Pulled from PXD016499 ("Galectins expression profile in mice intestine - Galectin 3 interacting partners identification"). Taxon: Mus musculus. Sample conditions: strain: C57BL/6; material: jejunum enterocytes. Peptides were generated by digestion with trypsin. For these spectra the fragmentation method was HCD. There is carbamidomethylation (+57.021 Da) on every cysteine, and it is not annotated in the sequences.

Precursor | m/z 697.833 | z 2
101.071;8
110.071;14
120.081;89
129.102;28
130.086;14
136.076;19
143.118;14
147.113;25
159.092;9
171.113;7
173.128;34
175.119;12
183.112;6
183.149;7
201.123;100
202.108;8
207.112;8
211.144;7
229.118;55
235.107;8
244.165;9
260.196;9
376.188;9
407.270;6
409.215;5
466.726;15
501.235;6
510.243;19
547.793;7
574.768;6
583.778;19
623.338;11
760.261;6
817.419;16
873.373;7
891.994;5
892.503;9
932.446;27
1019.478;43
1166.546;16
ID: DLFSDGHSEFLK
ID confidence: 0.99
Also possible: none
Molecular formula: C63H91N15O21
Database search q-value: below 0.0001
Protein match: Protein disulfide-isomerase A3 (Pdia3, P27773)
Species: Mus musculus
Neutral mass: 1393.651 Da
Labelled peaks:
110.071  imm H
120.081  imm F
129.102  y1-H2O+
130.086  y1-NH3+
147.113  y1+
201.123  a2+
207.112  int(FS-CO)
229.118  b2+
235.107  int(FS)
260.196  y2+
376.188  b3+
409.215  y7++
466.726  y8++
501.235  y9-H2O++
510.243  y9++
574.768  y10-H2O++
583.778  y10++
623.338  y5+
817.419  y7+
932.446  y8+
1019.478  y9+
1166.546  y10+